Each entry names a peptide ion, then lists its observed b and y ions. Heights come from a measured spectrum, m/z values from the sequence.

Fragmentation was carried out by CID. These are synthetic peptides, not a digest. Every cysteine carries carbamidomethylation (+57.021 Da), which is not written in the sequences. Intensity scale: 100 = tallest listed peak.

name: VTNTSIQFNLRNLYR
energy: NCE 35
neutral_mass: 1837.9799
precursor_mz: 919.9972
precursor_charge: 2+
peakList:
  315.166: 3  # b3
  338.182: 16  # y2
  416.214: 11  # b4
  451.266: 15  # y3
  474.772: 5  # y7(2+)
  503.246: 7  # b5
  548.307: 31  # y8(2+)
  565.309: 63  # y4
  612.336: 13  # y9(2+)
  616.330: 8  # b6
  668.878: 16  # y10(2+)
  694.868: 5  # b12(2+)
  712.394: 34  # y11(2+)
  721.410: 10  # y5
  744.389: 12  # b7
  751.410: 7  # b13(2+)
  762.918: 38  # y12(2+)
  819.939: 53  # y13(2+)
  832.941: 10  # b14(2+)
  834.494: 17  # y6
  870.463: 33  # y14(2+)
  891.457: 52  # b8
  948.537: 11  # y7
  1005.500: 6  # b9
  1095.606: 14  # y8
  1118.584: 6  # b10
  1223.664: 14  # y9
  1274.685: 39  # b11
  1336.748: 6  # y10
  1388.728: 23  # b12
  1423.781: 7  # y11
  1501.812: 28  # b13
  1524.828: 2  # y12
  1638.871: 2  # y13
  1664.875: 100  # b14

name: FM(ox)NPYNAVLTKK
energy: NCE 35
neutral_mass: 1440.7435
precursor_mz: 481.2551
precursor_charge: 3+
peakList:
  138.108: 1  # y2(2+)
  147.113: 1  # y1
  245.173: 1  # y4(2+)
  275.208: 2  # y2
  295.111: 18  # b2
  330.226: 3  # y6(2+)
  376.255: 9  # y3
  387.248: 5  # y7(2+)
  409.154: 7  # b3
  468.779: 5  # y8(2+)
  489.340: 29  # y4
  506.207: 8  # b4
  517.306: 25  # y9(2+)
  574.327: 100  # y10(2+)
  588.408: 19  # y5
  647.845: 23  # y11(2+)
  648.326: 23  # b11(2+)
  659.445: 11  # y6
  669.270: 5  # b5
  773.488: 12  # y7
  783.313: 10  # b6
  854.350: 12  # b7
  936.551: 1  # y8
  953.419: 2  # b8
  1033.604: 1  # y9
  1066.503: 1  # b9
  1167.550: 1  # b10

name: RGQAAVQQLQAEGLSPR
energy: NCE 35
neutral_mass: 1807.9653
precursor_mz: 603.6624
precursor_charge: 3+
peakList:
  175.119: 5  # y1
  180.106: 1  # y3(2+)
  207.116: 1  # b4(2+)
  214.130: 1  # b2
  265.158: 1  # y5(2+)
  272.172: 36  # y2
  292.169: 4  # b6(2+)
  342.188: 2  # b3
  356.198: 5  # b7(2+)
  359.204: 49  # y3
  365.198: 3  # y7(2+)
  413.226: 3  # b4
  420.228: 14  # b8(2+)
  429.227: 7  # y8(2+)
  472.288: 12  # y4
  476.770: 36  # b9(2+)
  484.263: 7  # b5
  485.769: 11  # y9(2+)
  529.309: 39  # y5
  540.799: 25  # b10(2+)
  549.799: 11  # y10(2+)
  576.318: 79  # b11(2+)
  583.331: 54  # b6
  613.828: 3  # y11(2+)
  640.839: 37  # b12(2+)
  658.352: 26  # y6
  663.362: 5  # y12(2+)
  669.350: 34  # b13(2+)
  698.881: 4  # y13(2+)
  711.390: 16  # b7
  725.892: 93  # b14(2+)
  729.389: 30  # y7
  734.399: 3  # y14(2+)
  769.408: 100  # b15(2+)
  798.429: 8  # y15(2+)
  817.934: 20  # b16(2+)
  826.939: 7  # y16(2+)
  839.448: 14  # b8
  857.448: 18  # y8
  952.532: 8  # b9
  970.532: 3  # y9
  1080.591: 3  # b10
  1098.590: 1  # y10
  1151.628: 1  # b11
  1226.649: 1  # y11
  1325.717: 1  # y12

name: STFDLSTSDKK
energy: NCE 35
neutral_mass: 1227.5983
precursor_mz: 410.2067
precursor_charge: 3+
peakList:
  138.108: 2  # y2(2+)
  147.113: 1  # y1
  189.087: 8  # b2
  239.137: 1  # y4(2+)
  275.208: 5  # y2
  289.661: 1  # y5(2+)
  333.177: 1  # y6(2+)
  336.155: 1  # b3
  389.719: 6  # y7(2+)
  447.232: 3  # y8(2+)
  451.182: 2  # b4
  477.267: 1  # y4
  520.767: 100  # y9(2+)
  541.754: 1  # b10(2+)
  564.266: 1  # b5
  571.290: 5  # y10(2+)
  578.314: 1  # y5
  651.298: 1  # b6
  665.346: 1  # y6
  752.346: 1  # b7
  778.430: 1  # y7
  839.378: 1  # b8
  893.457: 1  # y8
  954.405: 1  # b9

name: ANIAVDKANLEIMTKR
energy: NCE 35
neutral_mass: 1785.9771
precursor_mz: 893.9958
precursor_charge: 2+
peakList:
  299.171: 13  # b3
  303.214: 3  # y2
  370.208: 15  # b4
  404.262: 7  # y3
  449.243: 1  # b9(2+)
  469.277: 11  # b5
  535.302: 18  # y4
  538.300: 2  # y9(2+)
  570.306: 1  # b11(2+)
  584.304: 10  # b6
  602.348: 24  # y10(2+)
  648.386: 36  # y5
  659.861: 9  # y11(2+)
  692.369: 1  # b13(2+)
  709.395: 25  # y12(2+)
  712.399: 5  # b7
  742.893: 1  # b14(2+)
  744.914: 45  # y13(2+)
  777.429: 26  # y6
  783.436: 18  # b8
  801.456: 33  # y14(2+)
  806.940: 2  # b15(2+)
  858.477: 11  # y15(2+)
  897.479: 1  # b9
  1004.556: 61  # y8
  1010.563: 8  # b10
  1075.593: 100  # y9
  1139.605: 8  # b11
  1203.688: 67  # y10
  1252.690: 7  # b12
  1318.715: 64  # y11
  1383.730: 5  # b13
  1417.783: 22  # y12
  1484.778: 2  # b14
  1488.820: 12  # y13
  1601.904: 1  # y14
  1612.873: 12  # b15

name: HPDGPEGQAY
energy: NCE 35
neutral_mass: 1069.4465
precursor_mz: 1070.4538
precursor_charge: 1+
peakList:
  350.146: 1  # b3
  381.177: 2  # y3
  407.167: 1  # b4
  438.198: 4  # y4
  504.220: 1  # b5
  567.241: 5  # y5
  633.263: 3  # b6
  664.294: 13  # y6
  690.284: 2  # b7
  721.315: 100  # y7
  818.343: 14  # b8
  836.342: 52  # y8
  889.380: 14  # b9
  933.395: 70  # y9

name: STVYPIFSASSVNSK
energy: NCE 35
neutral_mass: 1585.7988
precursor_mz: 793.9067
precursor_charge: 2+
peakList:
  234.145: 1  # y2
  288.155: 5  # b3
  348.188: 6  # y3
  390.198: 1  # y8(2+)
  447.256: 3  # y4
  451.219: 11  # b4
  520.275: 1  # y10(2+)
  534.288: 7  # y5
  548.271: 3  # b5
  568.801: 13  # y11(2+)
  621.320: 8  # y6
  650.333: 19  # y12(2+)
  661.356: 6  # b6
  692.357: 7  # y7
  699.867: 7  # y13(2+)
  750.391: 5  # y14(2+)
  779.389: 12  # y8
  808.424: 4  # b7
  895.456: 4  # b8
  926.458: 9  # y9
  966.493: 4  # b9
  1039.542: 3  # y10
  1053.525: 4  # b10
  1136.595: 100  # y11
  1140.557: 2  # b11
  1239.626: 3  # b12
  1299.658: 14  # y12
  1353.668: 2  # b13
  1398.726: 1  # y13
  1440.701: 2  # b14

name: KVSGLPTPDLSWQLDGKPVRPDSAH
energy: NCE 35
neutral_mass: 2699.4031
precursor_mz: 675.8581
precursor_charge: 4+
peakList:
  215.090: 1  # y4(2+)
  227.114: 1  # y2
  228.114: 3  # y6(3+)
  228.171: 3  # b2
  243.158: 1  # b5(2+)
  261.137: 1  # y7(3+)
  291.684: 1  # b6(2+)
  293.487: 1  # y8(3+)
  314.146: 7  # y3
  315.203: 5  # b3
  336.186: 1  # y9(3+)
  342.208: 1  # b7(2+)
  355.193: 3  # y10(3+)
  372.224: 1  # b4
  391.201: 1  # y7(2+)
  393.535: 1  # y11(3+)
  429.173: 1  # y4
  431.230: 5  # y12(3+)
  439.728: 11  # y8(2+)
  448.248: 1  # b9(2+)
  473.916: 5  # y13(3+)
  485.308: 43  # b5
  503.775: 2  # y9(2+)
  504.790: 1  # b10(2+)
  526.226: 4  # y5
  532.286: 33  # y10(2+)
  535.943: 25  # y14(3+)
  548.306: 3  # b11(2+)
  564.953: 19  # y15(3+)
  582.361: 2  # b6
  589.799: 21  # y11(2+)
  608.328: 1  # b17(3+)
  640.679: 1  # b18(3+)
  640.990: 3  # y17(3+)
  641.346: 3  # b12(2+)
  646.341: 65  # y12(2+)
  682.327: 3  # y6
  683.409: 17  # b7
  705.375: 5  # b13(2+)
  710.371: 45  # y13(2+)
  725.736: 5  # b20(3+)
  758.086: 1  # b21(3+)
  761.917: 5  # b14(2+)
  777.069: 13  # y21(3+)
  780.461: 2  # b8
  781.395: 2  # y7
  796.429: 15  # b22(3+)
  803.410: 53  # y14(2+)
  819.430: 7  # b15(2+)
  825.439: 35  # b23(3+)
  846.926: 51  # y15(2+)
  847.941: 17  # b16(2+)
  849.118: 41  # b24(3+)
  878.448: 26  # y8
  895.488: 17  # b9
  903.468: 19  # y16(2+)
  911.989: 1  # b17(2+)
  960.982: 13  # y17(2+)
  1006.543: 1  # y9
  1008.572: 10  # b10
  1009.508: 100  # y18(2+)
  1010.049: 100  # b19(2+)
  1060.032: 8  # y19(2+)
  1063.564: 7  # y10
  1088.100: 1  # b20(2+)
  1095.604: 16  # b11
  1108.558: 81  # y20(2+)
  1136.626: 4  # b21(2+)
  1165.100: 1  # y21(2+)
  1178.591: 1  # y11
  1193.611: 1  # y22(2+)
  1194.140: 1  # b22(2+)
  1237.127: 1  # y23(2+)
  1237.656: 1  # b23(2+)
  1281.684: 3  # b12
  1291.675: 1  # y12
  1409.742: 1  # b13
  1419.734: 1  # y13
  1522.826: 1  # b14
  1605.813: 1  # y14
  1637.853: 1  # b15
  1692.845: 1  # y15
  1694.875: 1  # b16
  1805.929: 1  # y16

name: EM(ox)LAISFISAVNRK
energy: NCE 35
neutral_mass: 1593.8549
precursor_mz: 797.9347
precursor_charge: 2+
peakList:
  277.085: 6  # b2
  303.214: 3  # y2
  390.169: 7  # b3
  394.243: 2  # y7(2+)
  417.257: 19  # y3
  461.206: 14  # b4
  467.777: 3  # y8(2+)
  511.293: 7  # y9(2+)
  516.325: 15  # y4
  567.835: 3  # y10(2+)
  574.291: 13  # b5
  587.362: 14  # y5
  603.354: 15  # y11(2+)
  659.896: 21  # y12(2+)
  661.323: 10  # b6
  674.394: 59  # y6
  733.413: 29  # y13(2+)
  787.478: 34  # y7
  808.391: 4  # b7
  921.475: 7  # b8
  934.547: 26  # y8
  1008.507: 7  # b9
  1021.579: 100  # y9
  1079.544: 3  # b10
  1134.663: 39  # y10
  1178.613: 3  # b11
  1205.700: 17  # y11
  1292.656: 1  # b12
  1318.784: 8  # y12
  1448.757: 3  # b13

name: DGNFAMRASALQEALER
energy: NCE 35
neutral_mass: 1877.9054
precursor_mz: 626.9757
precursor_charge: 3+
peakList:
  175.119: 1  # y1
  209.126: 1  # y3(2+)
  287.099: 7  # b3
  304.162: 17  # y2
  309.166: 1  # y5(2+)
  373.196: 13  # y6(2+)
  396.677: 2  # b7(2+)
  417.246: 31  # y3
  429.738: 14  # y7(2+)
  432.195: 3  # b8(2+)
  434.167: 13  # b4
  465.256: 4  # y8(2+)
  475.711: 6  # b9(2+)
  488.283: 51  # y4
  505.204: 7  # b5
  508.772: 7  # y9(2+)
  511.230: 30  # b10(2+)
  544.291: 11  # y10(2+)
  567.772: 40  # b11(2+)
  617.325: 100  # y5
  622.341: 1  # y11(2+)
  631.801: 3  # b12(2+)
  636.245: 4  # b6
  687.862: 38  # y12(2+)
  696.322: 51  # b13(2+)
  723.380: 86  # y13(2+)
  731.841: 19  # b14(2+)
  745.384: 67  # y6
  788.383: 43  # b15(2+)
  792.346: 10  # b7
  796.914: 25  # y14(2+)
  852.904: 27  # b16(2+)
  853.936: 6  # y15(2+)
  858.468: 16  # y7
  863.383: 7  # b8
  882.446: 3  # y16(2+)
  929.505: 8  # y8
  950.415: 7  # b9
  1016.537: 2  # y9
  1021.452: 19  # b10
  1087.574: 1  # y10
  1134.536: 7  # b11
  1243.675: 1  # y11
  1262.595: 1  # b12
  1445.753: 1  # y13
  1462.674: 1  # b14

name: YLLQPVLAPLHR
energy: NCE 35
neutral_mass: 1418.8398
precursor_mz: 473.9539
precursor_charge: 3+
peakList:
  156.593: 1  # y2(2+)
  175.119: 3  # y1
  213.135: 1  # y3(2+)
  261.661: 38  # y4(2+)
  277.155: 100  # b2
  297.180: 13  # y5(2+)
  312.178: 7  # y2
  353.722: 9  # y6(2+)
  390.239: 14  # b3
  403.256: 2  # y7(2+)
  425.262: 7  # y3
  515.811: 22  # y9(2+)
  518.297: 23  # b4
  522.315: 72  # y4
  593.352: 25  # y5
  615.350: 5  # b5
  623.371: 5  # b11(2+)
  628.896: 44  # y11(2+)
  706.436: 32  # y6
  714.419: 18  # b6
  805.504: 1  # y7
  827.503: 20  # b7
  898.540: 9  # b8
  902.557: 36  # y8
  995.592: 1  # b9
  1030.616: 1  # y9
  1108.677: 1  # b10

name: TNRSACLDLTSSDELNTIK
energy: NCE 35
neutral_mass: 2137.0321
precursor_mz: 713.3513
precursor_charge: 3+
peakList:
  216.098: 2  # b2
  230.119: 1  # b4(2+)
  238.147: 3  # y4(2+)
  260.197: 7  # y2
  359.211: 3  # y6(2+)
  361.245: 14  # y3
  372.199: 4  # b3
  402.195: 7  # b7(2+)
  459.709: 17  # b8(2+)
  460.240: 9  # y8(2+)
  475.287: 33  # y4
  516.251: 36  # b9(2+)
  530.268: 8  # b5
  554.280: 19  # y10(2+)
  566.774: 78  # b10(2+)
  588.372: 23  # y5
  610.290: 34  # b11(2+)
  610.822: 34  # y11(2+)
  653.806: 19  # b12(2+)
  668.336: 24  # y12(2+)
  690.299: 30  # b6
  717.414: 4  # y6
  724.878: 5  # y13(2+)
  775.841: 26  # b14(2+)
  803.383: 16  # b7
  832.383: 100  # b15(2+)
  832.441: 100  # y7
  840.411: 20  # y15(2+)
  889.405: 37  # b16(2+)
  918.410: 43  # b8
  919.473: 69  # y8
  939.929: 30  # b17(2+)
  1006.505: 66  # y9
  1031.494: 24  # b9
  1107.553: 29  # y10
  1132.542: 8  # b10
  1220.637: 3  # y11
  1306.606: 1  # b12
  1335.664: 2  # y12
  1448.748: 1  # y13
  1550.675: 1  # b14